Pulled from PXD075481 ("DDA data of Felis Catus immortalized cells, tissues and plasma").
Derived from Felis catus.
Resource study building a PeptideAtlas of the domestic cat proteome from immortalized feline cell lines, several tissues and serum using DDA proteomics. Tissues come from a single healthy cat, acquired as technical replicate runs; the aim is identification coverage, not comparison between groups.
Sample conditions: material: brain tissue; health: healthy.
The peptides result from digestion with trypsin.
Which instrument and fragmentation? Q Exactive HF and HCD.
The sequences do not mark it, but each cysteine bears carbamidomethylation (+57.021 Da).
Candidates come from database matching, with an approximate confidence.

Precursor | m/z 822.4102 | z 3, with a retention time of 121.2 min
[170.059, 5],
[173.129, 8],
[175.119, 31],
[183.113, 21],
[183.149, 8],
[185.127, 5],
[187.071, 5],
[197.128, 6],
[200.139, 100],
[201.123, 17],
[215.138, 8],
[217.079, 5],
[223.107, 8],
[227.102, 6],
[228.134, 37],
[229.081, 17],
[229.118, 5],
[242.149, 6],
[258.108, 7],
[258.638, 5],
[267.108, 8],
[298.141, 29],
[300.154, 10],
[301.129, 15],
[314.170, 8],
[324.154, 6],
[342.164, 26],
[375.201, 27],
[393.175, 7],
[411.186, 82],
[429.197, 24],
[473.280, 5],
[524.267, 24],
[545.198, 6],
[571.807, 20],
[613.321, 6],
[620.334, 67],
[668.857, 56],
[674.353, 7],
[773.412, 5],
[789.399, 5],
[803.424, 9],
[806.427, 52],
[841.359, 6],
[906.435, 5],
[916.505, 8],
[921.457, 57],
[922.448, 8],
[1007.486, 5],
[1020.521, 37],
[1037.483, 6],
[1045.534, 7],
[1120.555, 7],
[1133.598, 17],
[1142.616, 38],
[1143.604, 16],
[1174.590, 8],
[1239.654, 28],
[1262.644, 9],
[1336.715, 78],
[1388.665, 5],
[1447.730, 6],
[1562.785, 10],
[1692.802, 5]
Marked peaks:
175.119,y1
473.280,y4
806.427,y6
921.457,y7
1020.521,y8
1133.598,y9
1262.644,y10
1562.785,y13
228.134,b2
375.201,b3
789.399,y6-NH3
906.435,y15-NH3++
200.139,a2
545.198,int(YHED)
Proposed peptides:
1. NIFVYHEDGKEIVDWFNALR | 99%
Bond coverage: 10 of 19
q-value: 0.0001
Protein's organism: Felis catus
Precursor neutral mass: 2464.209 Da